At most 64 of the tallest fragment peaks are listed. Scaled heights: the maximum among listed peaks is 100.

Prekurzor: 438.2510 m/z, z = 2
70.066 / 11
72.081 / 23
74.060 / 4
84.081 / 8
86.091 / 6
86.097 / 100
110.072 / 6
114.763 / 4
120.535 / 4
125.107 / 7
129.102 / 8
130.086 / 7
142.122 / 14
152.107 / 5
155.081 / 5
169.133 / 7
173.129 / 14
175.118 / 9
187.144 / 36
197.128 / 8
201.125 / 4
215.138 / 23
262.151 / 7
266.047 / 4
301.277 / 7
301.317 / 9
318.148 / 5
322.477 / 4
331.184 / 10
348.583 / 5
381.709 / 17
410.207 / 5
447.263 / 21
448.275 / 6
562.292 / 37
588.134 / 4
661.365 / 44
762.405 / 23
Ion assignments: y1 at 175.118; y2 at 262.151; y5 at 562.292; y6 at 661.365; y6(2+) at 331.184; y7 at 762.405; y7(2+) at 381.709; b2 at 215.138; b2-18 at 197.128; a2 at 187.144; internal-TV-28 at 173.129; internal-TV at 201.125; immonium V at 72.081; immonium T at 74.060; immonium L/I at 86.097
Peptide matches:
1. ITVNSVSR (95%)
PTMs: none; Calculated mass: 874.4872 Da; Mass error: +0.2 ppm; Backbone bonds with an ion: 5 of 7; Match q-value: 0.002; From protein: Fc receptor-like protein 3 (FCRL3, Q96P31); Protein's organism: Homo sapiens; Stretches of unproven order: N4-V6

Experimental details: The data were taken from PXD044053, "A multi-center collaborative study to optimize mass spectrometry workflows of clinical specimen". Sample origin: Homo sapiens. Digestion protease: trypsin. Fragmentation used: HCD.